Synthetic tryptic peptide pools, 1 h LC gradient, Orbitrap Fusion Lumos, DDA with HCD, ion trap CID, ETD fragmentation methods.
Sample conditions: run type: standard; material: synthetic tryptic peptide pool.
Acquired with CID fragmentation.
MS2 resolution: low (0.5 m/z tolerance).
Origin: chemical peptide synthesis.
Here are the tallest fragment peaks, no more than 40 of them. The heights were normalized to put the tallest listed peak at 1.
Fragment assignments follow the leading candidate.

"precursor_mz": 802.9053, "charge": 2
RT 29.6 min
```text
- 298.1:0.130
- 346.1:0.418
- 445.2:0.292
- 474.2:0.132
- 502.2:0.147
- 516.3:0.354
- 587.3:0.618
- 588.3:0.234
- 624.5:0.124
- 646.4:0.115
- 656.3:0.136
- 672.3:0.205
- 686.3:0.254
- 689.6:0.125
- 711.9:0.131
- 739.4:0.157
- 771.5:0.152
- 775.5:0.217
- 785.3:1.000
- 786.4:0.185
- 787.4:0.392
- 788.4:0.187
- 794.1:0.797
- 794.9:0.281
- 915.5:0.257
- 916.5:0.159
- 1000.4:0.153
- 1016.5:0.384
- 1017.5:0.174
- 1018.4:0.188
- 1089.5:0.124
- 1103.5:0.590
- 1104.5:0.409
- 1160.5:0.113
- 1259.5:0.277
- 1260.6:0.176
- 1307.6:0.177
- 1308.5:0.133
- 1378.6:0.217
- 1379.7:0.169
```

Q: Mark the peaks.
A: 346.1 y3 +GNR, 445.2 y4 +V, 516.3 y5 +A, 587.3 y6 +A, 686.3 y7 +V, 787.4 y8 +T, 915.5 y9 +Q, 1016.5 y10 +T, 1103.5 y11 +S, 1307.6 y13 +GF, 1378.6 y14 +A, 298.1 b3 +PEA, 502.2 b5 +GF, 1018.4 b10, 1089.5 b11 +A, 1160.5 b12 +A, 1259.5 b13 +V, 672.3 b7-18, 1000.4 b10-18, 474.2 a5, 794.1 precursor-18^2, 794.9 precursor-17^2, 588.3 y6 iso1, 788.4 y8 iso1, 916.5 y9 iso1, 1017.5 y10 iso1, 1104.5 y11 iso1, 1260.6 b13 iso1, 1308.5 y13 iso1, 1379.7 y14 iso1

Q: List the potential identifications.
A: PEAGFSTQTVAAVGNR
Probability correct: 99%

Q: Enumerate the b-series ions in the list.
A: b3, b5, b10, b11, b12 and b13.